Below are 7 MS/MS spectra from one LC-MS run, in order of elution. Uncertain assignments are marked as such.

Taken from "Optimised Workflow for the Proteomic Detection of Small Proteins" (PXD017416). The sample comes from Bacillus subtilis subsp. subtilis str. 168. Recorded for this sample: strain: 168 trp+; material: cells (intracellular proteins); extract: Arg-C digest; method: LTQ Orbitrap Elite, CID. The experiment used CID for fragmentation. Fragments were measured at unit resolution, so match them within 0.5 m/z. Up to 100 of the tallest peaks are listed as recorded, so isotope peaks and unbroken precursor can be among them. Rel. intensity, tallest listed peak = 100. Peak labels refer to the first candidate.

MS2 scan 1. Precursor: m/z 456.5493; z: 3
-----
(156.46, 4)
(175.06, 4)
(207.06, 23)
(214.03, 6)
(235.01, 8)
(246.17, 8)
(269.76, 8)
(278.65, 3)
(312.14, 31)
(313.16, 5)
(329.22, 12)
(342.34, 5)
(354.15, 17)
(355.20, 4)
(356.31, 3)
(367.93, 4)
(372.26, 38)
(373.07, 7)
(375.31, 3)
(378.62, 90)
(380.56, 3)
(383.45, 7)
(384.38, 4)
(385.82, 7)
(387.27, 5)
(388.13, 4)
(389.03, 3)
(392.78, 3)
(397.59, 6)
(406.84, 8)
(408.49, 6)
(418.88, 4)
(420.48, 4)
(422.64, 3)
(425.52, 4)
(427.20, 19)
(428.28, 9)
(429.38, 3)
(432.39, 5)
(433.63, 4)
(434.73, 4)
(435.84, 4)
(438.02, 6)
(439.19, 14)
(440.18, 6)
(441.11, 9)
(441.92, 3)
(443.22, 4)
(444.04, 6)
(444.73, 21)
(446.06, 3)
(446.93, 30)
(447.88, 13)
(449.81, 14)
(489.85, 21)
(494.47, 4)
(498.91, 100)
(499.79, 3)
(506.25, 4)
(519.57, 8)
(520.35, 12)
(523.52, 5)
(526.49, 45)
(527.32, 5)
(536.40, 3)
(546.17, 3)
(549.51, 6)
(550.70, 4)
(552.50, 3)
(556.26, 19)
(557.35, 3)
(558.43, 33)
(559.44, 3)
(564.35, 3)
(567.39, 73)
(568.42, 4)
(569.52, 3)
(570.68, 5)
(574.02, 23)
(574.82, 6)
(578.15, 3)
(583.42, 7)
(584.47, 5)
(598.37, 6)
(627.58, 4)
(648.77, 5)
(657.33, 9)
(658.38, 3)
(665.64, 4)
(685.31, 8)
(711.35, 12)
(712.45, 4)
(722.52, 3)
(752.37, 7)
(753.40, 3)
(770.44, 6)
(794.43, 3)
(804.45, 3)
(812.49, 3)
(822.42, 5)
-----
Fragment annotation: 175.06 = y1; 207.06 = a2; 312.14 = y2; 329.22 = y5++; 354.15 = b3-H2O; 355.20 = b3-H2O isotope; 372.26 = b3; 373.07 = b3 isotope; 378.62 = y9+++; 427.20 = y3; 489.85 = y8-H2O++; 498.91 = y8++; 556.26 = y4; 557.35 = y4 isotope; 558.43 = y9-H2O++; 567.39 = y9++; 657.33 = y5; 658.38 = y5 isotope; 711.35 = b6; 712.45 = b6 isotope; 770.44 = y6; 812.49 = b7
Hits:
#1 SFHPELTEDHR	99%
Molecular formula: C59H86N18O20
Monoisotopic mass: 1366.6266 Da
Precursor neutral mass: 1366.626 Da

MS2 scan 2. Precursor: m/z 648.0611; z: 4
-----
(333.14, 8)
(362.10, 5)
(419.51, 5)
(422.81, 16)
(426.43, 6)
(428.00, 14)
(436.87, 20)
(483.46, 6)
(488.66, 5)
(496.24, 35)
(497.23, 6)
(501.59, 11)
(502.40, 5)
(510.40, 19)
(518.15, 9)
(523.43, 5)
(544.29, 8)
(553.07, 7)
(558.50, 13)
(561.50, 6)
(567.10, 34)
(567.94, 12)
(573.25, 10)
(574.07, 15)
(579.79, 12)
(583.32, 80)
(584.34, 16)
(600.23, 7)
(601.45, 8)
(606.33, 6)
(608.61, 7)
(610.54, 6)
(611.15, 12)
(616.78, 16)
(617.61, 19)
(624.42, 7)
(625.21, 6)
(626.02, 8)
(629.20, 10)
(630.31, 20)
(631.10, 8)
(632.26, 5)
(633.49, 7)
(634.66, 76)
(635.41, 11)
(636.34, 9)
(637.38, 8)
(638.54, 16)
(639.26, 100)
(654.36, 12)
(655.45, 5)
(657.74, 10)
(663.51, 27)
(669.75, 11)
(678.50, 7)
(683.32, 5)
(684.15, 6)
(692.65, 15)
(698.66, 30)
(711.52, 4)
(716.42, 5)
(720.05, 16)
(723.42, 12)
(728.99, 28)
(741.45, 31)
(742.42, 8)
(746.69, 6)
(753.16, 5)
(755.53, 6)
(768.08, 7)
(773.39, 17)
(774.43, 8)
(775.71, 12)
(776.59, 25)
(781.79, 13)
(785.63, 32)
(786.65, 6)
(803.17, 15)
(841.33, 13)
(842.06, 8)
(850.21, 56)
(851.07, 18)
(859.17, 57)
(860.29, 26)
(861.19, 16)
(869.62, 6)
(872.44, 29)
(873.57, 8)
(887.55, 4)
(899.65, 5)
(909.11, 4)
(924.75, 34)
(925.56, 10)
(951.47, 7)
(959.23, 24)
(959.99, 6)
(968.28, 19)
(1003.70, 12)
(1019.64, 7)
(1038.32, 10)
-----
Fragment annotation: 333.14 = y3; 436.87 = b8++; 496.24 = y4; 497.23 = y4 isotope; 510.40 = b9++; 567.10 = b10++; 583.32 = y5; 584.34 = y5 isotope; 617.61 = b11++; 654.36 = y6; 655.45 = y6 isotope; 678.50 = y12++; 723.42 = y7-H2O; 728.99 = y13++; 741.45 = y7; 742.42 = y7 isotope; 773.39 = b7; 774.43 = b7 isotope; 785.63 = y14++; 803.17 = b14++; 859.17 = y15++; 872.44 = b8; 873.57 = b8 isotope; 924.75 = b16++; 968.28 = b17++; 1003.70 = b18++; 1019.64 = b9
Hits:
#1 TKGNENEVFLTKENDQSASYSAR with an M+1 precursor	80%
#2 TKGNENEVFLTKEN(deam)DQSASYSAR	15%
Deamidation and a 13C precursor both add about 1 Da.
Precursor neutral mass: 2588.215 Da (M+1 peak)

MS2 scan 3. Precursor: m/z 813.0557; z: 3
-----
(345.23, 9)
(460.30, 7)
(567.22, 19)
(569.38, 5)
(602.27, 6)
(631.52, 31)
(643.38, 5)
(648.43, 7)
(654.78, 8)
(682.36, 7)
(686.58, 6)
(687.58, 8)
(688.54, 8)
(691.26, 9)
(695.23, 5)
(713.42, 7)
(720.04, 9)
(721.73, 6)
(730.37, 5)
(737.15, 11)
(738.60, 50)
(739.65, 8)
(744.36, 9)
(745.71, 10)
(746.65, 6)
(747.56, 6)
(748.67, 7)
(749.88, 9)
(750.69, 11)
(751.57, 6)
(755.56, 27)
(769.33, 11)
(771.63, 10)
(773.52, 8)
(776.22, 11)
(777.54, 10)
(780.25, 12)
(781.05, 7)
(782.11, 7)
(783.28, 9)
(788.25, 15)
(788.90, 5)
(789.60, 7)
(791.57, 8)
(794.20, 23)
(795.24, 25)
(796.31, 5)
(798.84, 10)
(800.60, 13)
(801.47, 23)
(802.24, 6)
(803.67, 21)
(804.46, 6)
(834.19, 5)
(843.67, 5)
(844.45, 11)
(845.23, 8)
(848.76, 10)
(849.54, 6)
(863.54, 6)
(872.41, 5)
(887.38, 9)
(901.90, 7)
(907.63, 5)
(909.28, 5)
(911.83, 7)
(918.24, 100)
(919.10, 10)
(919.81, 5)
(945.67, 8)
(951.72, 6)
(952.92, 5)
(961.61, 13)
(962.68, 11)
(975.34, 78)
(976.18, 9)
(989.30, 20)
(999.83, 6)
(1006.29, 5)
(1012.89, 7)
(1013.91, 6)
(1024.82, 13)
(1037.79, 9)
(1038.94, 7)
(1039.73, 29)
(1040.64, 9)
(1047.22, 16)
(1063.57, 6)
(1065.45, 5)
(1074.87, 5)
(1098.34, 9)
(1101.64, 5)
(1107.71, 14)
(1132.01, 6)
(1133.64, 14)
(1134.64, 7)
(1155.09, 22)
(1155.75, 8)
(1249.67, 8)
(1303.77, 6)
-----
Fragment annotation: 602.27 = b5; 631.52 = y10++; 738.60 = y12++; 744.36 = y6; 755.56 = y18+++; 918.24 = y15++; 975.34 = y16++; 1039.73 = y17++; 1133.64 = y9; 1134.64 = y9 isotope; 1303.77 = b11
Hits:
#1 GDWENPYVTLKPEYEAQQIR with an M+1 precursor	70%
#2 GDWEN(deam)PYVTLKPEYEAQQIR	15%
#3 other	15%
Precursor neutral mass: 2436.145 Da (M+1 peak)

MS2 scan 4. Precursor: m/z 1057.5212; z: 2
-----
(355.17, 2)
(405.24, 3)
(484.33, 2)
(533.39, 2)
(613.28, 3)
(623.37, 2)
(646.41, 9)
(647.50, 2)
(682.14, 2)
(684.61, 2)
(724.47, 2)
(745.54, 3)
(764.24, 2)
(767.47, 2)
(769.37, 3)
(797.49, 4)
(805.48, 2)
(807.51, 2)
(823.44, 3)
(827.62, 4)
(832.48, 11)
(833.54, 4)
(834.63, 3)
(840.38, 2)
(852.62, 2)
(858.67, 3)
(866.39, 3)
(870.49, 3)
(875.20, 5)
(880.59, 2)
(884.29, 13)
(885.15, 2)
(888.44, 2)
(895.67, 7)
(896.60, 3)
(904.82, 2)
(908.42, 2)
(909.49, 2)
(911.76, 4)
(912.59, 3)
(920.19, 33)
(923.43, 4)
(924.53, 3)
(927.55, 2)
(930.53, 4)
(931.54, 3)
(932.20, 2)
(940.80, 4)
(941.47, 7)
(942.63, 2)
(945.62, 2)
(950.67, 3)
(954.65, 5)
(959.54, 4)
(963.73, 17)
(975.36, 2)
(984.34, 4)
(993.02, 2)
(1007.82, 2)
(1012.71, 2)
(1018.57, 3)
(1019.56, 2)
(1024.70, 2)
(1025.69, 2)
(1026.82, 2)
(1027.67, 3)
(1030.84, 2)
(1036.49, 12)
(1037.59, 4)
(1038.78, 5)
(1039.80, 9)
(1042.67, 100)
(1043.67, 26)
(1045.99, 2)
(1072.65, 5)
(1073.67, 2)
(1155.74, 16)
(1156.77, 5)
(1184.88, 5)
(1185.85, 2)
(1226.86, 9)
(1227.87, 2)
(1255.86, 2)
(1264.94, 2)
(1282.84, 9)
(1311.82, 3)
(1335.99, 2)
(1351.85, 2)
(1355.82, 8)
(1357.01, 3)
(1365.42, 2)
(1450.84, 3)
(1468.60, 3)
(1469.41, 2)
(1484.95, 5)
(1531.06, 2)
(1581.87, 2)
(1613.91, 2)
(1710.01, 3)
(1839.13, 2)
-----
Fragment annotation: 405.24 = y3; 484.33 = b5-NH3; 533.39 = y4; 613.28 = b6-NH3; 646.41 = y5; 647.50 = y5 isotope; 745.54 = y6; 807.51 = y14++; 832.48 = y7; 833.54 = y7 isotope; 870.49 = b8-H2O; 920.19 = y16++; 941.47 = b9-H2O; 942.63 = b9-H2O isotope; 945.62 = y8; 959.54 = b9; 963.73 = y17++; 1024.70 = y9-H2O; 1042.67 = y9; 1043.67 = y9 isotope; 1072.65 = b10; 1073.67 = b10 isotope; 1155.74 = y10; 1156.77 = y10 isotope; 1226.86 = y11; 1227.87 = y11 isotope; 1282.84 = b12; 1355.82 = y12; 1357.01 = y12 isotope; 1450.84 = b14-H2O; 1484.95 = y13; 1581.87 = b15; 1613.91 = y14; 1710.01 = b16
Hits:
#1 TSSPQQ(deam)EEALPISVLQEKE	80%
#2 TSSPQ(deam)QEEALPISVLQEKE	15%
Positional isomers that this scan does not fully resolve.
Precursor neutral mass: 2113.028 Da

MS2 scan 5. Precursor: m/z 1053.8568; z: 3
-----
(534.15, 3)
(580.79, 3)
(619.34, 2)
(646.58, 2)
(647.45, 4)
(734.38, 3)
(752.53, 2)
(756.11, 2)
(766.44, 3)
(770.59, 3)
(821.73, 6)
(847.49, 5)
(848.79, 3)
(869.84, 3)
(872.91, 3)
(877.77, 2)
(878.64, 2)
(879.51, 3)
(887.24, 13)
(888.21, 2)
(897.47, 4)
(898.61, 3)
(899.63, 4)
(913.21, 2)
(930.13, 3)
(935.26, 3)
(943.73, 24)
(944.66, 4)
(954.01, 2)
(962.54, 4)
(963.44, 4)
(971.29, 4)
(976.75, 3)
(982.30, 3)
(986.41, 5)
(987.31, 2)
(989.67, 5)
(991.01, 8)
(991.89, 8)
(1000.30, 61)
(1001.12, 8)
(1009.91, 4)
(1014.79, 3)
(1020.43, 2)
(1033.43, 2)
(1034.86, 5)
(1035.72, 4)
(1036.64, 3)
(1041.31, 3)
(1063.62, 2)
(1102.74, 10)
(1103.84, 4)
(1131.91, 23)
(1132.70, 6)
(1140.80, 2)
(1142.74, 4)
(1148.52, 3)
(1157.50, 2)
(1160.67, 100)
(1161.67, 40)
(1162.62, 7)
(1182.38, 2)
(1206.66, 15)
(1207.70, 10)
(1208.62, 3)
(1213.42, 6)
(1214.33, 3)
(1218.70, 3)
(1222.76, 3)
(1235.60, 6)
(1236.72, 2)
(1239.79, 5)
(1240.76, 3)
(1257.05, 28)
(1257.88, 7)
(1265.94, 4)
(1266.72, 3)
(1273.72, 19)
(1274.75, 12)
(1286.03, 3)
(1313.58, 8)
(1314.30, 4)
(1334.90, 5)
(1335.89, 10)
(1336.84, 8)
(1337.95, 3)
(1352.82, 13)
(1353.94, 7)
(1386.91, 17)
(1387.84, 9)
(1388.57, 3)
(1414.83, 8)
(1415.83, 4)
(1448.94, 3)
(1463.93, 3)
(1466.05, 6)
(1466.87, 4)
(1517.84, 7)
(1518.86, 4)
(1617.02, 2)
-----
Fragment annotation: 647.45 = b6; 734.38 = b7; 847.49 = y7; 879.51 = b8-H2O; 887.24 = b16++; 897.47 = b8; 943.73 = b17++; 962.54 = y8; 991.89 = y26+++ or b18-NH3++; 1000.30 = b18++; 1014.79 = y18++; 1063.62 = y9; 1131.91 = y20++; 1160.67 = y10; 1161.67 = y10 isotope; 1218.70 = b11; 1257.05 = y22++; 1273.72 = y11; 1274.75 = y11 isotope; 1313.58 = y23++; 1386.91 = y12 or y24++; 1414.83 = b13; 1415.83 = b13 isotope; 1517.84 = y13; 1518.86 = y13 isotope; 1617.02 = y14
Hits:
#1 GEEAFISYPHSPVKVMIIPTDEEVMIAR with an M+1 precursor	99%
Molecular formula: C142H224N34O43S2
Monoisotopic mass: 3157.5828 Da
Precursor neutral mass: 3158.549 Da (M+1 peak)

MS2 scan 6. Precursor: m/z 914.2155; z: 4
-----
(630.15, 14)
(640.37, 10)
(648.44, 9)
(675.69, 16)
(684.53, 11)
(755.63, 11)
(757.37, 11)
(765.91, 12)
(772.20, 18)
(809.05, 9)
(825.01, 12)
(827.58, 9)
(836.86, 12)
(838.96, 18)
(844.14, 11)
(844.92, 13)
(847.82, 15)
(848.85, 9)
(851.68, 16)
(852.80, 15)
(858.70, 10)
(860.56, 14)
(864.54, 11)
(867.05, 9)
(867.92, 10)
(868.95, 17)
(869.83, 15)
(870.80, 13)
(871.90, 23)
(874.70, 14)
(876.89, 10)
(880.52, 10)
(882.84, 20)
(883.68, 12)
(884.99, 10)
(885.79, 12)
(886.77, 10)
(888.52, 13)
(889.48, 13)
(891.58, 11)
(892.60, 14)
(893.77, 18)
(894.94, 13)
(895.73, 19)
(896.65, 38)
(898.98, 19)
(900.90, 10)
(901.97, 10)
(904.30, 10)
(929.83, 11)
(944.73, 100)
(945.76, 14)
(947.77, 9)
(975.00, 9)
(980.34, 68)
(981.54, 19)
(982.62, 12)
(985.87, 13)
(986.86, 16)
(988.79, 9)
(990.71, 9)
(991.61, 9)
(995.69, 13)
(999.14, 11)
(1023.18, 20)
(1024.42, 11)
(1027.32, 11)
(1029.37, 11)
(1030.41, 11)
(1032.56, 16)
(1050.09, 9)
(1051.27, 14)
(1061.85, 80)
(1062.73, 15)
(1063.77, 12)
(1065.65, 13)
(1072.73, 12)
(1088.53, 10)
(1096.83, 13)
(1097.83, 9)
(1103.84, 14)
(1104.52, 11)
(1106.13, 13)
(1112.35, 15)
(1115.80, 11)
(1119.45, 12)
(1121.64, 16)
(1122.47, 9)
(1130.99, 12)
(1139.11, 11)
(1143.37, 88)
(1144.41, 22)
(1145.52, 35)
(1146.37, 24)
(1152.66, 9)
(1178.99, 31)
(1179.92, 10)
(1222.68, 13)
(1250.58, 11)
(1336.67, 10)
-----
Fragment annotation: 896.65 = y16++; 944.73 = y17++; 980.34 = y18++; 1061.85 = y19++; 1072.73 = y9; 1143.37 = y20++; 1152.66 = b12; 1178.99 = y21++; 1222.68 = y22++; 1336.67 = y25++
Hits:
#1 KGGGEIVNLLGNGSAYYAPAASLTEM(ox)VEAILKDQ(deam)R with an M+1 precursor	40%
#2 KGGGEIVNLLGNGSAYYAPAASLTEM(ox)VEAILKDQR with an M+2 precursor	30%
#3 KGGGEIVNLLGN(deam)GSAYYAPAASLTEM(ox)VEAILKDQR with an M+1 precursor	15%
Deamidation and a 13C precursor both add about 1 Da.
Precursor neutral mass: 3652.833 Da (M+1 peak)

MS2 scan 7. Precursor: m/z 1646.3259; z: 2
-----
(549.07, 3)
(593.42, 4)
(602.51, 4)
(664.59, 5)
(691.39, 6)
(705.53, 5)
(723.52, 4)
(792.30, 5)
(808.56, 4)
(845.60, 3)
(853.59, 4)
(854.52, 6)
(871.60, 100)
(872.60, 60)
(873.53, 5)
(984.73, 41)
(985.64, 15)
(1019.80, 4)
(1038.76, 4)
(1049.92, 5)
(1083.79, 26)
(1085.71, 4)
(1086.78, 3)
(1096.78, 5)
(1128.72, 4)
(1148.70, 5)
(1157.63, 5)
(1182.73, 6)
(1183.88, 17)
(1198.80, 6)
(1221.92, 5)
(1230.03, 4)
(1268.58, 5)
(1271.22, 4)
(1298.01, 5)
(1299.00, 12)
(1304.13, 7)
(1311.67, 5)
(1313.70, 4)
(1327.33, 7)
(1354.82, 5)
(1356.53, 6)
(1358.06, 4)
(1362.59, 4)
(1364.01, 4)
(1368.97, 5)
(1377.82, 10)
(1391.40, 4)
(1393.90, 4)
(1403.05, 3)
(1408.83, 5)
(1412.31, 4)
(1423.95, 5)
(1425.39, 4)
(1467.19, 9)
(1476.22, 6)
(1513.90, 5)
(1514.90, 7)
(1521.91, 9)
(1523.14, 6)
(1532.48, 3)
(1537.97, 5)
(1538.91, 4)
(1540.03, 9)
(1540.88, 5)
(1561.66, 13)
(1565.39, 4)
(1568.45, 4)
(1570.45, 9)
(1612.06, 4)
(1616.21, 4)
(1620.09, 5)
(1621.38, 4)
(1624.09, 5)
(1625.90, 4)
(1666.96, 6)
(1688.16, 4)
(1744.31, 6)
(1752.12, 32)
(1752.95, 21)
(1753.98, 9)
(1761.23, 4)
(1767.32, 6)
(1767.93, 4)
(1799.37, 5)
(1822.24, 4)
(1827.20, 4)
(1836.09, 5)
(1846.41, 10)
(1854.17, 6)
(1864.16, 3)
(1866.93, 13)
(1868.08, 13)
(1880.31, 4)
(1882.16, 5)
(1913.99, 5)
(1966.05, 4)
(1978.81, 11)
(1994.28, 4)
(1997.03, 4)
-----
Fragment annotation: 664.59 = b6; 853.59 = y8-H2O; 871.60 = y8; 872.60 = y8 isotope; 984.73 = y9; 985.64 = y9 isotope; 1083.79 = y10; 1393.90 = y13-NH3; 1423.95 = b13; 1521.91 = b14-NH3; 1540.03 = y14; 1540.88 = y14 isotope; 1752.12 = y16; 1752.95 = y16 isotope; 1866.93 = y17; 1868.08 = y17 isotope
Hits:
#1 LNIPIIGIVDTNC(cam)DPDEIDVVIPANDDAIR with an M+2 precursor	50%
#2 other	50%
Precursor neutral mass: 3290.637 Da (M+2 peak)